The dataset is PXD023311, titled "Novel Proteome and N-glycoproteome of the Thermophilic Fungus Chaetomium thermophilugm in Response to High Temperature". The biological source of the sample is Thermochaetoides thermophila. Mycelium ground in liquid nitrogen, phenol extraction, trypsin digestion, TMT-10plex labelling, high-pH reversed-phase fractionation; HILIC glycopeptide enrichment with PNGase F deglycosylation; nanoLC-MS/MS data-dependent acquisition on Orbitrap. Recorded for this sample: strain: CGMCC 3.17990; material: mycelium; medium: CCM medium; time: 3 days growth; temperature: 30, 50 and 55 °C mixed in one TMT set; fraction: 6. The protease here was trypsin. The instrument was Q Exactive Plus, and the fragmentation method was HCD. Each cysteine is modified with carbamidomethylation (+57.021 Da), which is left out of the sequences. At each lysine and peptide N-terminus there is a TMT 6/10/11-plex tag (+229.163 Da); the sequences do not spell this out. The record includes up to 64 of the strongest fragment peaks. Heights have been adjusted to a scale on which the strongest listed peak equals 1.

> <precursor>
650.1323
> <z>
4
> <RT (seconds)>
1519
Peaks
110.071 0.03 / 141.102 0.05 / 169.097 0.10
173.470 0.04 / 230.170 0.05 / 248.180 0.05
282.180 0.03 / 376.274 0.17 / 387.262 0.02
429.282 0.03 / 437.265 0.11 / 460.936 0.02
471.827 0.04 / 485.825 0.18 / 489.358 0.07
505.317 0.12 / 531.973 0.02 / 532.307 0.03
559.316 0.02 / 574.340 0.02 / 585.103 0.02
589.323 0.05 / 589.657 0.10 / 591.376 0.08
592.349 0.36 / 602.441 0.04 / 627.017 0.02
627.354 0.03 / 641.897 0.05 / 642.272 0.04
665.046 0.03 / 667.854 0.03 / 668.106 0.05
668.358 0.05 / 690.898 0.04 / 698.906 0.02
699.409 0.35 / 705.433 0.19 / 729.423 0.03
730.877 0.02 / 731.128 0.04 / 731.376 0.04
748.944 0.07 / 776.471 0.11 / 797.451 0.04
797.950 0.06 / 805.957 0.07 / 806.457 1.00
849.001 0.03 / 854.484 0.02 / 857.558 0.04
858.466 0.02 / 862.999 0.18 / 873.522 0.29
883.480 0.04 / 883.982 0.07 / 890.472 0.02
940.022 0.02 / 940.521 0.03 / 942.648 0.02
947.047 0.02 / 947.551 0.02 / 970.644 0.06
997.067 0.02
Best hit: KGVNLPNTDVDLPALSEK 0.99
PTMs: only the fixed ones | Molecular formula: C107[13C]12H200N25[15N]3O35 | Calculated mass: 2596.5045 Da | Bond coverage: 13 of 17 | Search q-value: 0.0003 | Protein: Pyruvate kinase (CTHT_0017880, G0S2N6) | Taxon: Chaetomium thermophilum | Order not fixed by the main ion series: K1-N4, P6-N7
Peak labels: 141.102 internal-PA-CO, 169.097 internal-PA, 230.170 whole tag, 282.180 internal-LPA, 376.274 y1, 429.282 b4(2+), 437.265 y6(2+), 485.825 b5(2+), 505.317 y2, 574.340 y3-H2O, 591.376 b7(2+), 592.349 y3, 641.897 b8(2+), 642.272 internal-PNTDVD, 690.898 b9-NH3(2+), 699.409 b9(2+), 705.433 y4, 748.944 b10(2+), 776.471 y5, 797.451 b11-H2O(2+), 797.950 b11-NH3(2+), 806.457 b11(2+), 854.484 b12-NH3(2+), 857.558 b4, 862.999 b12(2+), 873.522 y6, 942.648 a5, 947.047 b14(2+), 947.551 b14(2+) iso1, 970.644 b5